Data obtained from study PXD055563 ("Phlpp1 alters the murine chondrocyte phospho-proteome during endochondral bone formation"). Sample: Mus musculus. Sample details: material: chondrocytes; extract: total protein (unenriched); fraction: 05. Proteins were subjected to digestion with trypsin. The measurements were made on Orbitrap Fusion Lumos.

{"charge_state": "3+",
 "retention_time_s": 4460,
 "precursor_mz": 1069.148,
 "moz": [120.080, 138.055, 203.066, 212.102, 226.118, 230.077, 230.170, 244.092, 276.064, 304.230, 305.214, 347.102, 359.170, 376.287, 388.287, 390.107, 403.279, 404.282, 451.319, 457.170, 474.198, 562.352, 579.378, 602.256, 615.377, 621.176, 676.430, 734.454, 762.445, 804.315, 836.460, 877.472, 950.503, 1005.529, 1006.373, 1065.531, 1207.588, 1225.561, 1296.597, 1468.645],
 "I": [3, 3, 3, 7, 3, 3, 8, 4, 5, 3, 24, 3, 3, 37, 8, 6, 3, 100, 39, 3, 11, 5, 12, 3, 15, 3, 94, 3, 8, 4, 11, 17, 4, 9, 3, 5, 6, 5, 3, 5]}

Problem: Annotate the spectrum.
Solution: {"y1 +K[TMTpro]": 451.32, "y2 +Q": 579.38, "y3 +P": 676.43, "y4 +C[Carbamidomethyl]": 836.46, "y5 +N": 950.50, "y6 +D": 1065.53, "y7 +C[Carbamidomethyl]": 1225.56, "y8 +A": 1296.60, "y10 +GD": 1468.65, "b1 +[TMTpro]-V": 404.28, "b3 +PN": 615.38, "b4 +F": 762.45, "b5 +D": 877.47, "b6 +Q": 1005.53, "b8 +SD": 1207.59, "y2-NH3": 562.35, "a1": 376.29, "a4": 734.45, "int(SD)": 203.07, "int(PN)": 212.10, "int(PQ)": 226.12, "int(DN)": 230.08, "int(DQ)": 244.09, "int(C[Carbamidomethyl]D)": 276.06, "int(DAC[Carbamidomethyl])": 347.10, "int(PNF)": 359.17, "int(C[Carbamidomethyl]DN)": 390.11, "int(PNFD)": 474.20, "int(PNFDQ)": 602.26, "Imm-F": 120.08, "intact tag": 305.21}

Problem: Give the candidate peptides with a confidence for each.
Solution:
1. [TMTpro]-VPNFDQSDSDGDGVGDAC[Carbamidomethyl]DNC[Carbamidomethyl]PQK[TMTpro] 99%

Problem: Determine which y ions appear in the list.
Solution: y1, y2, y3, y4, y5, y6, y7, y8 and y10.

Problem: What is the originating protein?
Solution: Cartilage oligomeric matrix protein (Comp, Q9R0G6), residues 388 to 411 (other genes whose proteins hold it: 1).